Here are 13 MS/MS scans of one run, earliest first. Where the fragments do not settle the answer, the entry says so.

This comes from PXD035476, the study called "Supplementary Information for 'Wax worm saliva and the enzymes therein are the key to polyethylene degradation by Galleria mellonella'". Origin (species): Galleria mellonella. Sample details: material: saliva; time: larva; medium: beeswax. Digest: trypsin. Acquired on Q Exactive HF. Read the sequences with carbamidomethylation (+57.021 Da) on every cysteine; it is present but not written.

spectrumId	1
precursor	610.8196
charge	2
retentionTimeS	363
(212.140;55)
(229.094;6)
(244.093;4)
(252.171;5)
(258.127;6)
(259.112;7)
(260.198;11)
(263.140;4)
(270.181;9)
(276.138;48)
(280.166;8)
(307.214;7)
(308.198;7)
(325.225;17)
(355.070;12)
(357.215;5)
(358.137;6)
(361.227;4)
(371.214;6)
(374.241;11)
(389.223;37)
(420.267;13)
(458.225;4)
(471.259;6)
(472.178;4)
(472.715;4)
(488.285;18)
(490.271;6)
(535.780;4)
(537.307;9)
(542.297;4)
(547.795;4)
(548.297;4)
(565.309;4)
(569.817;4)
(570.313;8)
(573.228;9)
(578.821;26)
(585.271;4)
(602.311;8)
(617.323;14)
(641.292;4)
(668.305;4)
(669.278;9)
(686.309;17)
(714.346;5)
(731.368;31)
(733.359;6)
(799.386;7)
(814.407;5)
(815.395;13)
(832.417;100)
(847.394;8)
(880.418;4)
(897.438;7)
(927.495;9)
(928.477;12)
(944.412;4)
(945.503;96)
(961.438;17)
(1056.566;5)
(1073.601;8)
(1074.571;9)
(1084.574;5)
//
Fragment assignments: 260.198 -> y2 +IK, 374.241 -> y3 +N, 488.285 -> y4 +N, 617.323 -> y5 +E, 731.368 -> y6 +N, 832.417 -> y7 +T, 945.503 -> y8 +L, 1073.601 -> y9 +K, 537.307 -> y9++, 276.138 -> b2 +M(ox)K, 389.223 -> b3 +L, 490.271 -> b4 +T, 733.359 -> b6 +NE, 847.394 -> b7 +N, 961.438 -> b8 +N, 357.215 -> y3-NH3, 471.259 -> y4-NH3, 714.346 -> y6-NH3, 814.407 -> y7-H2O, 815.395 -> y7-NH3, 927.495 -> y8-H2O, 928.477 -> y8-NH3, 1056.566 -> y9-NH3, 212.140 -> b2-CH4SO, 258.127 -> b2-H2O, 259.112 -> b2-NH3, 325.225 -> b3-CH4SO, 371.214 -> b3-H2O, 944.412 -> b8-NH3, 472.715 -> b8-NH3++, 361.227 -> a3, 578.821 -> precursor-CH4SO++, 602.311 -> precursor-NH3++, 229.094 -> NN internal, 244.093 -> NE internal, 358.137 -> NEN internal, 458.225 -> LTNE internal, 472.178 -> NENN internal
Ranking:
1. M(ox)KLTNENNIK, probability 99%
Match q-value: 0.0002
Source protein: Basic juvenile hormone-suppressible protein 1 (LOC113509921, A0A6J1WF64)
Taxon: Galleria mellonella
Observed mass: 1219.625 Da

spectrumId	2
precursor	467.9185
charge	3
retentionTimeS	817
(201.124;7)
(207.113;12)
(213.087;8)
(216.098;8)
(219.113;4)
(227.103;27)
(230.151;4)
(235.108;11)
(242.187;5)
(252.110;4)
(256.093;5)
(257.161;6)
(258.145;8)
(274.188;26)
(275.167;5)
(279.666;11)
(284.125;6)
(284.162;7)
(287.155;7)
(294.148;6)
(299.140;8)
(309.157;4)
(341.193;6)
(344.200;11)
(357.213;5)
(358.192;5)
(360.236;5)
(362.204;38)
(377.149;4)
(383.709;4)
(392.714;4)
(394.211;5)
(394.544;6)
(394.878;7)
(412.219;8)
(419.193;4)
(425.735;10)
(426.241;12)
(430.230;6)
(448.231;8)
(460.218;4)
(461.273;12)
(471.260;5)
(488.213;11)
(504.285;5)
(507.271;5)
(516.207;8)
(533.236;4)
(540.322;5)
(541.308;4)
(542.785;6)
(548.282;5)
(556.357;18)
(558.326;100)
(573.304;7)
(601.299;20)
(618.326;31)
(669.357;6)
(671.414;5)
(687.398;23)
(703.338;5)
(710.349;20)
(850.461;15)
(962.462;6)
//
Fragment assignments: 362.204 -> y3 +SQK, 461.273 -> y4 +V, 558.326 -> y5 +P, 279.666 -> y5++, 392.714 -> y7++ +PE, 242.187 -> b2 +IK, 357.213 -> b3 +D, 504.285 -> b4 +F, 618.326 -> b5 +N, 358.192 -> b6++ +P, 257.161 -> y2-H2O, 258.145 -> y2-NH3, 669.357 -> y6-H2O, 383.709 -> y7-H2O++, 601.299 -> b5-NH3, 216.098 -> SQ internal, 227.103 -> PE internal, 284.162 -> PVS internal, 377.149 -> DFN internal, 412.219 -> PVSQ internal, 488.213 -> FNPE internal
Ranking:
1. IKDFNPEPVSQK, probability 99%
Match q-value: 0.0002
Source protein: Gelsolin-like (LOC116413049, A0ABM3M9H5)
Taxon: Galleria mellonella
Observed mass: 1400.734 Da

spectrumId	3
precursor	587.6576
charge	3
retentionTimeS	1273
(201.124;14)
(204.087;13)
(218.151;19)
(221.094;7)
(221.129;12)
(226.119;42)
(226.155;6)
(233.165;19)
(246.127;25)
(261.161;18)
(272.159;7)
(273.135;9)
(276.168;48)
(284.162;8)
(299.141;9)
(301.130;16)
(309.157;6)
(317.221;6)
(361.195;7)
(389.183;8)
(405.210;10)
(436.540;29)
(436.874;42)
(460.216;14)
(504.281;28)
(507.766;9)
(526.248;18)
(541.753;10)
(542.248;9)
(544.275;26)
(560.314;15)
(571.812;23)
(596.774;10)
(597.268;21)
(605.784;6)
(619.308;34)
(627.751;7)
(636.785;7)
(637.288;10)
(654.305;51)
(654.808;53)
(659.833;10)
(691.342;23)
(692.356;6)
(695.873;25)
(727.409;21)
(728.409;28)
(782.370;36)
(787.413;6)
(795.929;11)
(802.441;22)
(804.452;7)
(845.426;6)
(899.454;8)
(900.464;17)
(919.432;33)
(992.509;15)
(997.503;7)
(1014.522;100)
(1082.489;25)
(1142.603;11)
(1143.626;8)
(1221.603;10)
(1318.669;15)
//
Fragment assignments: 560.314 -> y4, 802.441 -> y6 +LE, 1014.522 -> y8 +PD, 507.766 -> y8++, 1142.603 -> y9 +K, 571.812 -> y9++, 695.873 -> y11++ +TF, 795.929 -> y13++ +TV, 272.159 -> b3 +VAT, 899.454 -> y7-H2O, 997.503 -> y8-NH3, 787.413 -> y13-NH3++
Ranking:
1. VATVTFKPDLEEQKR, probability 99%
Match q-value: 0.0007
Source protein: Inter-alpha-trypsin inhibitor heavy chain H4-like isoform X1 (LOC113522488, A0A6J3CFW0)
Taxon: Galleria mellonella
Observed mass: 1759.951 Da

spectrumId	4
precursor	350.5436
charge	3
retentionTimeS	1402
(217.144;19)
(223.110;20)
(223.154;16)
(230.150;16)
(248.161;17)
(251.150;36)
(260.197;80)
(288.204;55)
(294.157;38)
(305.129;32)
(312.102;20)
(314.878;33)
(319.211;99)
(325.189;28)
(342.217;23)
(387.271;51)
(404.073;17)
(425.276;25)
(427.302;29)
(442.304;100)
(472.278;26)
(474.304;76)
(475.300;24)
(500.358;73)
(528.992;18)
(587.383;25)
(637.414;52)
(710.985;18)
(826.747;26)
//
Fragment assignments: no assignments
Ranking: no reliable match
Observed mass: 1048.609 Da

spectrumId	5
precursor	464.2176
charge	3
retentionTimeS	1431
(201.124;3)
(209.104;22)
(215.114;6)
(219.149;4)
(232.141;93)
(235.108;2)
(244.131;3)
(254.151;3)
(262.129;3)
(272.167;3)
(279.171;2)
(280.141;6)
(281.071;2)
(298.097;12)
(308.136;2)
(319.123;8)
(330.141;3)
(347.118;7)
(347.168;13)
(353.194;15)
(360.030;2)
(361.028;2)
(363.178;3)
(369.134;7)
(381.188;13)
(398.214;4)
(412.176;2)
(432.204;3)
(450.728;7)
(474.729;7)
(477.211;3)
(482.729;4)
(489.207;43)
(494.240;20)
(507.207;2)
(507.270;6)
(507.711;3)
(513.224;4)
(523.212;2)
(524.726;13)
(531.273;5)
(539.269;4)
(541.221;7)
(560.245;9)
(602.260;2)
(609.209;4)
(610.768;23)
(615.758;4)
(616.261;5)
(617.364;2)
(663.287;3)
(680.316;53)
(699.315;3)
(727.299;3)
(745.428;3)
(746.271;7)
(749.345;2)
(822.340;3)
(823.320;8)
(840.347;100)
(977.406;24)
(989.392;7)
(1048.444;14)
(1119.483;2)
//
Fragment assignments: 232.141 -> y2 +GR, 347.168 -> y3 +D, 494.240 -> y4 +F, 680.316 -> y5 +W, 840.347 -> y6 +C, 977.406 -> y7 +H, 489.207 -> y7++, 1048.444 -> y8 +A, 524.726 -> y8++, 1119.483 -> y9 +A, 560.245 -> y9++, 610.768 -> y10++ +T, 215.114 -> y2-NH3, 330.141 -> y3-NH3, 477.211 -> y4-NH3, 663.287 -> y5-NH3, 822.340 -> y6-H2O, 823.320 -> y6-NH3, 602.260 -> y10-NH3++, 254.151 -> b3-H2O, 201.124 -> VT internal, 209.104 -> AH internal, 244.131 -> TAA internal, 280.141 -> AAH internal, 298.097 -> HC internal, 319.123 -> CW-CO internal, 347.118 -> CW internal, 369.134 -> AHC internal, 381.188 -> TAAH internal
Ranking:
1. AVTAAHCWFDGR, probability 99%
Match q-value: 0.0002
Observed mass: 1389.631 Da

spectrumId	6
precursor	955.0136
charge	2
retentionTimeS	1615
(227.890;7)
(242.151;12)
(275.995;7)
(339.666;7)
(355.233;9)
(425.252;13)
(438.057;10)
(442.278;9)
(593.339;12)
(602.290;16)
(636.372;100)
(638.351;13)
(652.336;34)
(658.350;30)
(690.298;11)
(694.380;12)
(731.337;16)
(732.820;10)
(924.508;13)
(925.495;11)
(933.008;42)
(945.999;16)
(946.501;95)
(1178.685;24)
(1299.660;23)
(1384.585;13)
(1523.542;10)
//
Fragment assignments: 442.278 -> y4, 1178.685 -> y12, 602.290 -> b5, 731.337 -> b6 +E, 1299.660 -> b12, 425.252 -> y4-NH3, 593.339 -> y6-NH3, 694.380 -> y7-NH3, 945.999 -> precursor-H2O++, 946.501 -> precursor-NH3++
Ranking:
1. RQSTEEGPLTVTPAGPIR, probability 60%
Observed mass: 1908.013 Da

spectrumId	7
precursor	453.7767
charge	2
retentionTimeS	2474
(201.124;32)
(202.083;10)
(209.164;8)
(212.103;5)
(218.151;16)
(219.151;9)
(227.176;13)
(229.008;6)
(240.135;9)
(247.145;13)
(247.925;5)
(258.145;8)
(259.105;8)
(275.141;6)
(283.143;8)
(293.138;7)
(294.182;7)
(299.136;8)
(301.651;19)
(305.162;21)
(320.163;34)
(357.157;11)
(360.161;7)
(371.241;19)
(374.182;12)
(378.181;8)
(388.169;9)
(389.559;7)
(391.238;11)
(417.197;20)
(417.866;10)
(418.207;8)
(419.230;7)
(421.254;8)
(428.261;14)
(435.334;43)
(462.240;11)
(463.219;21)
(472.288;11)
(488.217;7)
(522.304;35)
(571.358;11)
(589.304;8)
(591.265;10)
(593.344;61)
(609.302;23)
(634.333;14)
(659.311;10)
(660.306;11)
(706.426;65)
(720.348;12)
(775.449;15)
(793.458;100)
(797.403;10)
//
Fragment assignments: 421.254 -> y3 +VFR, 522.304 -> y4 +T, 593.344 -> y5 +A, 706.426 -> y6 +L, 793.458 -> y7 +S, 201.124 -> b2 +IS, 305.162 -> y2-NH3, 775.449 -> y7-H2O, 419.230 -> ATVF internal
Ranking:
1. ISLATVFR, probability 95%
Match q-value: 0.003
Source protein: Serine protease inhibitor 77Ba-like (LOC113513298, A0A6J1WNA8)
Taxon: Galleria mellonella
Observed mass: 905.539 Da

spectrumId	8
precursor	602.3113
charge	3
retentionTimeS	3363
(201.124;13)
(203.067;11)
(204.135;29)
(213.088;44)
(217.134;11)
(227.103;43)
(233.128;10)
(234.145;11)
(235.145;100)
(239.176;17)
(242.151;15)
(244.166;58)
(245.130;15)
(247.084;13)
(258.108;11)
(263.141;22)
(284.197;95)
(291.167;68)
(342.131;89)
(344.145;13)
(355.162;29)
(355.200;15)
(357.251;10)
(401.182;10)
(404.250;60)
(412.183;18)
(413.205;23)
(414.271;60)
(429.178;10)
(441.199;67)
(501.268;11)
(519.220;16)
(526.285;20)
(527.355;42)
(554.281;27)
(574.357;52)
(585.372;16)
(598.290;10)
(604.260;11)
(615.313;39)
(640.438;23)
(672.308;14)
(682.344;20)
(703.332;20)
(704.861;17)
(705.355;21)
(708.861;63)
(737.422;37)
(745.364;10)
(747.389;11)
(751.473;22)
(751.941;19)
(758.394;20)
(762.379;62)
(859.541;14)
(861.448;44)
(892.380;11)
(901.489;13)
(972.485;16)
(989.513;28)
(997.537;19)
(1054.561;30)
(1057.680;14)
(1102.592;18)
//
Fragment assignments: 244.166 -> y2 +PK, 501.268 -> y4 +QE, 615.313 -> y5 +N, 762.379 -> y6 +F, 861.448 -> y7 +V, 989.513 -> y8 +Q, 1102.592 -> y9 +L, 263.141 -> b2 +YV, 604.260 -> b5 +PDE, 703.332 -> b6 +V, 355.200 -> y3-H2O, 598.290 -> y5-NH3, 972.485 -> y8-NH3, 245.130 -> b2-H2O, 235.145 -> a2, 342.131 -> PDE internal, 344.145 -> DEV internal, 355.162 -> QEP internal, 441.199 -> VPDE internal, 519.220 -> FNQE internal, 554.281 -> PDEVL internal, 682.344 -> PDEVLQ internal
Ranking:
1. YVPDEVLQVFNQEPK, probability 99%
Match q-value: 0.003
Source protein: Bleomycin hydrolase (LOC113515110, A0ABM3ML01)
Taxon: Galleria mellonella
Observed mass: 1803.912 Da

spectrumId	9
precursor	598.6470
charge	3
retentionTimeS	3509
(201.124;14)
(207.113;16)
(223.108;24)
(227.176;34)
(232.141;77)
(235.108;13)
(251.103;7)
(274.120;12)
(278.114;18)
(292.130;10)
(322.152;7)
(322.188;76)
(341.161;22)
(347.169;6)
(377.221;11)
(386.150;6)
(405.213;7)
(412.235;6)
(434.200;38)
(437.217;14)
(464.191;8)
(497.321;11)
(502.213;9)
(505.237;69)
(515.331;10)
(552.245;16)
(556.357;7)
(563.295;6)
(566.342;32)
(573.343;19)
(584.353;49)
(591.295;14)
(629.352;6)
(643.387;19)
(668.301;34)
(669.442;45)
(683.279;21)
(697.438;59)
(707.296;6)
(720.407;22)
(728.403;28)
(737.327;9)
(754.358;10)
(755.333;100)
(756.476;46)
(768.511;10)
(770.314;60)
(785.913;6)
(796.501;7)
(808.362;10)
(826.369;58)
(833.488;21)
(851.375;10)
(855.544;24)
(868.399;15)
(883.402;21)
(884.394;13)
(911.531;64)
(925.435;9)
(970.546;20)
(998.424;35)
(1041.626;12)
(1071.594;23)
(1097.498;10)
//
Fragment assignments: 322.188 -> y2 +FR, 437.217 -> y3 +D, 552.245 -> y4 +D, 683.279 -> y5 +M, 770.314 -> y6 +S, 883.402 -> y7 +L, 998.424 -> y8 +D, 1097.498 -> y9 +V, 497.321 -> b5, 584.353 -> b6 +S, 697.438 -> b7 +I, 796.501 -> b8 +V, 911.531 -> b9 +D, 754.358 -> y14-NH3++, 566.342 -> b6-H2O, 556.357 -> a6, 669.442 -> a7, 768.511 -> a8
Ranking:
1. RLGGISIVDLSMDDFR, probability 99%
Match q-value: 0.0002
Observed mass: 1792.919 Da
Probably co-isolated: FSGLWYNVASYASDGR, charge 3, m/z 598.28; its peaks: 232.141 -> y2, 235.108 -> b2, 292.130 -> b3, 347.169 -> y3, 405.213 -> b4, 434.200 -> y4, 505.237 -> y5, 591.295 -> b5, 668.301 -> y6, 755.333 -> y7, 826.369 -> y8, 868.399 -> b7, 925.435 -> y9

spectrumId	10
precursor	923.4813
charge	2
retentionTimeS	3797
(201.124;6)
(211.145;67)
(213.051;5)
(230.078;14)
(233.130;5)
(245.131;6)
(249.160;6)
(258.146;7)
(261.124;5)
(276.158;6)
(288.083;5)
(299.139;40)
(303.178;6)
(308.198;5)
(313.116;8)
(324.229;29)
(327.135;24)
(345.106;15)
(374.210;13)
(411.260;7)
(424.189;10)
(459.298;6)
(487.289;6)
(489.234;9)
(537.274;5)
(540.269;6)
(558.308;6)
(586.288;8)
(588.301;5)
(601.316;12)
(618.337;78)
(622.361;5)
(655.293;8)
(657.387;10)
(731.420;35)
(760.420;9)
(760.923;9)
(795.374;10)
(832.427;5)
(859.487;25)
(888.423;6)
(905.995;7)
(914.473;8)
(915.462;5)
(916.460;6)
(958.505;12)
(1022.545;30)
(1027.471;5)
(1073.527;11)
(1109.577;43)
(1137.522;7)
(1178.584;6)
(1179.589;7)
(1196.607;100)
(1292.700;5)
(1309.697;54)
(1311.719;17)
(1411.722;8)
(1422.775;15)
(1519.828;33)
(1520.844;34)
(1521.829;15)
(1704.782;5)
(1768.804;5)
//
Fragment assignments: no assignments
Ranking: unidentified
Observed mass: 1844.948 Da

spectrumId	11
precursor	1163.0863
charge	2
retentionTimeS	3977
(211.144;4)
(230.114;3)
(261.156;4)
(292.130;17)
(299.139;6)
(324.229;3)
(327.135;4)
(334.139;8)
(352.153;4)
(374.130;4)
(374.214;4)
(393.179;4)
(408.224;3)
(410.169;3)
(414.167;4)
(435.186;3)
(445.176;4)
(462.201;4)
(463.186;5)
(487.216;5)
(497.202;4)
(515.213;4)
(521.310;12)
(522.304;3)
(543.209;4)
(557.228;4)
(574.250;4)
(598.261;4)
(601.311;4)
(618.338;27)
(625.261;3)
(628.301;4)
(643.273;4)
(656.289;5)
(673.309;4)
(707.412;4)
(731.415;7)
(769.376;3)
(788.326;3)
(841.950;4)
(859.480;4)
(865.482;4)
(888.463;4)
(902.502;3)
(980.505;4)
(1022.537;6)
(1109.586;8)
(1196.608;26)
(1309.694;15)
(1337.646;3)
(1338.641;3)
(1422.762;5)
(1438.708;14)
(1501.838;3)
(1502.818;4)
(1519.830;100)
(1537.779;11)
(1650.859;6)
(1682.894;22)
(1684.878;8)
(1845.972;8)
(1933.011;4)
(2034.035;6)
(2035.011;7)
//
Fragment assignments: 374.214 -> y3 +AQR, 618.338 -> y5 +PF, 731.415 -> y6 +L, 859.480 -> y7 +Q, 1022.537 -> y8 +Y, 1109.586 -> y9 +S, 1196.608 -> y10 +S, 1309.694 -> y11 +L, 1519.830 -> y13 +PL, 1682.894 -> y14 +Y, 841.950 -> y14++, 1845.972 -> y15 +Y, 2034.035 -> y17 +TS, 292.130 -> b2 +YQ, 393.179 -> b3 +T, 643.273 -> b5 +SY, 601.311 -> y5-NH3, 1502.818 -> y13-NH3, 462.201 -> b4-H2O, 463.186 -> b4-NH3, 625.261 -> b5-H2O, 788.326 -> b6-H2O, 211.144 -> PL internal, 230.114 -> QT internal, 299.139 -> YY-CO internal, 324.229 -> PLL internal, 327.135 -> YY internal, 334.139 -> TSY-H2O internal, 352.153 -> TSY internal, 414.167 -> SYY internal, 515.213 -> TSYY internal
Ranking:
1. YQTSYYPLLSSYQLPFAQR, probability 99%
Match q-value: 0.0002
Source protein: Arylphorin (LOC113516268, Q24995)
Taxon: Galleria mellonella
Observed mass: 2324.158 Da

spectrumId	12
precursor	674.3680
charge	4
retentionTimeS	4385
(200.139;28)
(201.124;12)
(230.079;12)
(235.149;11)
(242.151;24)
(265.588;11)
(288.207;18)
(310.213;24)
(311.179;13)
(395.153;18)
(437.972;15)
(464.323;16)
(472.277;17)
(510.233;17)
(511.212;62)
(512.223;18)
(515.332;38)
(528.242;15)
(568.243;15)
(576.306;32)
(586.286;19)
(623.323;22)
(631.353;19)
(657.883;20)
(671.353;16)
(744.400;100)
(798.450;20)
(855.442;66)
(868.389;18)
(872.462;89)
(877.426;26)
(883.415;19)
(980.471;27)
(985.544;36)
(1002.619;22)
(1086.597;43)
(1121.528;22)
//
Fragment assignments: 288.207 -> y2 +LR, 515.332 -> y4 +NL, 744.400 -> y6 +ND, 872.462 -> y7 +Q, 985.544 -> y8 +L, 1086.597 -> y9 +T, 528.242 -> b5, 510.233 -> b5-H2O, 511.212 -> b5-NH3, 623.323 -> b6-H2O, 980.471 -> b9-H2O, 200.139 -> a2, 230.079 -> DN internal, 242.151 -> QL internal
Ranking:
1. QVDNALEDIKQQLLTLQNDNLLR, probability 90%
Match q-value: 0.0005
Observed mass: 2693.443 Da

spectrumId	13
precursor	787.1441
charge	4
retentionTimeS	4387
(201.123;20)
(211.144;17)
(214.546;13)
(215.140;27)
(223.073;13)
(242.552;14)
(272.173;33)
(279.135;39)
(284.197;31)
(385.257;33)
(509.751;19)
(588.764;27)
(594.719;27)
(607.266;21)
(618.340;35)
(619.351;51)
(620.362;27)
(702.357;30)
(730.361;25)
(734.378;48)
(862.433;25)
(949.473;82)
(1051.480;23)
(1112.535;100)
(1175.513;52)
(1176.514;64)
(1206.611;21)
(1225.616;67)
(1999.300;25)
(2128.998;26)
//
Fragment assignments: 272.173 -> y2 +PR, 385.257 -> y3 +L, 619.351 -> y5 +SF, 734.378 -> y6 +D, 862.433 -> y7 +Q, 949.473 -> y8 +S, 1112.535 -> y9 +Y, 1225.616 -> y10 +I, 607.266 -> b5, 702.357 -> b6-H2O, 215.140 -> a2, 201.123 -> LS internal, 211.144 -> LP internal
Ranking:
1. ELSYNIDSAGVGGTVEQTVIYSQDSFLPR, probability 90%
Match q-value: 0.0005
Source protein: Apolipophorin isoform X1 (LOC113521068, A0A6J1X726)
Taxon: Galleria mellonella
Observed mass: 3144.547 Da